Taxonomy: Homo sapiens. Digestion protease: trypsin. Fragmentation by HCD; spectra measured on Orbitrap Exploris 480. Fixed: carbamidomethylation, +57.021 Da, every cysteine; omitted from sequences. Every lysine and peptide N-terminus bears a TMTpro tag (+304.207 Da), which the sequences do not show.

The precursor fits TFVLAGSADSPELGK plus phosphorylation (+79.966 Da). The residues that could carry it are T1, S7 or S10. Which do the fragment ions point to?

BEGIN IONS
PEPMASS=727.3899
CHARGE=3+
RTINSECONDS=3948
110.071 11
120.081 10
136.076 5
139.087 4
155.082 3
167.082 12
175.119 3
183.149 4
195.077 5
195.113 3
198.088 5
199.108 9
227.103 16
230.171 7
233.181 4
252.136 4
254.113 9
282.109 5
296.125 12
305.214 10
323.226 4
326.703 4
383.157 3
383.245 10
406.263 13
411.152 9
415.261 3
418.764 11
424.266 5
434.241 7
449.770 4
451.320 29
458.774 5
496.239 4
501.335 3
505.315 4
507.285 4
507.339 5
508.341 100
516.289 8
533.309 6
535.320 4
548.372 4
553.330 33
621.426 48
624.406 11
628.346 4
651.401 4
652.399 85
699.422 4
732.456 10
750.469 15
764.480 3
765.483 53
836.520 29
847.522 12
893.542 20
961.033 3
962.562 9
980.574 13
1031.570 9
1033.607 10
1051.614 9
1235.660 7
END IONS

The modification resides on S10; written in full, TFVLAGSADS(+79.97)PELGK. Supporting ion data: b(7) at 980.574 and b(8) at 1051.614. Fit: S10, not S7. When tested against b(2) at 553.330, b(3) at 652.399 and b(4) at 765.483, the placement at S10 holds and the placement at T1 does not.

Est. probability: 99%
Ions assigned: 451.320 -> y(1), 508.341 -> y(2), 621.426 -> y(3), 750.469 -> y(4), 847.522 -> y(5), 424.266 -> y(5)++, 406.263 -> b(1), 553.330 -> b(2), 652.399 -> b(3), 765.483 -> b(4), 836.520 -> b(5), 893.542 -> b(6), 980.574 -> b(7), 1051.614 -> b(8), 732.456 -> y(4)-H2O, 415.261 -> y(5)-H2O++, 458.774 -> y(6)-H3PO4++, 1031.570 -> y(7)-H3PO4, 516.289 -> y(7)-H3PO4++, 535.320 -> b(2)-H2O, 962.562 -> b(7)-H2O, 1033.607 -> b(8)-H2O, 1235.660 -> b(10)-H3PO4, 624.406 -> a(3), 199.108 -> int. PE-CO, 227.103 -> int. PE, 120.081 -> immonium F, 305.214 -> whole tag